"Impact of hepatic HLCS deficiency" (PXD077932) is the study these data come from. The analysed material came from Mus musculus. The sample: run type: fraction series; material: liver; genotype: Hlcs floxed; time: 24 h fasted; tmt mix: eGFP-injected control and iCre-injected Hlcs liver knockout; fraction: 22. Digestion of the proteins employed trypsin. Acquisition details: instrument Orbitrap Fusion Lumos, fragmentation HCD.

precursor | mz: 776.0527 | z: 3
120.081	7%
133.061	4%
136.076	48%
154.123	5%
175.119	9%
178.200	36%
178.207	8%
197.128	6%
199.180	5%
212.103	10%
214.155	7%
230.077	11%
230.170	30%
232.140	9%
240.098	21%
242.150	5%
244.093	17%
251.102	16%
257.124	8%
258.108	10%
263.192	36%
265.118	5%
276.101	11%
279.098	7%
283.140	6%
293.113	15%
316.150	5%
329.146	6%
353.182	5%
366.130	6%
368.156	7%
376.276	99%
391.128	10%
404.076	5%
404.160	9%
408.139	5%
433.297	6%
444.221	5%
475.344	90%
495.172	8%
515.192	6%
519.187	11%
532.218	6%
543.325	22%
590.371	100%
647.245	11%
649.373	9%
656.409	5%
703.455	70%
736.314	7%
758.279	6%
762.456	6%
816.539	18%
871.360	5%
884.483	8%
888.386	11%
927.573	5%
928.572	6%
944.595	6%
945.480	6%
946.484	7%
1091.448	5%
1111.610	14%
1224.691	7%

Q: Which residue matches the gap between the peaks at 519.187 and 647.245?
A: Observed difference: 128.058. Matching residue: glutamine (Q). Residue mass: 128.059.

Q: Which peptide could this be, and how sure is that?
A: DQM(ox)QQQLSDYEQLLDVK(tmt), 99%

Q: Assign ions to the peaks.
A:
imm. Y	136.076
internal QL-CO	214.155
tag ion	230.170
internal EQ-H2O	240.098
internal QL	242.150
b2	244.093
internal DY-CO	251.102
internal QQ	257.124
internal EQ	258.108
internal YE-CO	265.118
internal QM(ox)	276.101
internal DY	279.098
internal YE	293.113
internal LSD	316.150
internal SDY	366.130
y1	376.276
b3	391.128
internal QM(ox)Q	404.160
internal DYE	408.139
y2	475.344
internal SDYE	495.172
b4	519.187
internal QM(ox)QQ	532.218
y3	590.371
b5	647.245
y4	703.455
b6-NH3	758.279
y5	816.539
b7-NH3	871.360
b7	888.386
y6-NH3	927.573
y6	944.595

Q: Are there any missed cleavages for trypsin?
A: None were missed.

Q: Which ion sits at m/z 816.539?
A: m/z 816.539 is labelled y5, which refers to the last 5 residues (LLDVK), charge 1+.

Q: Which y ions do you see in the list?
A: y1, y2, y3, y4, y5 and y6.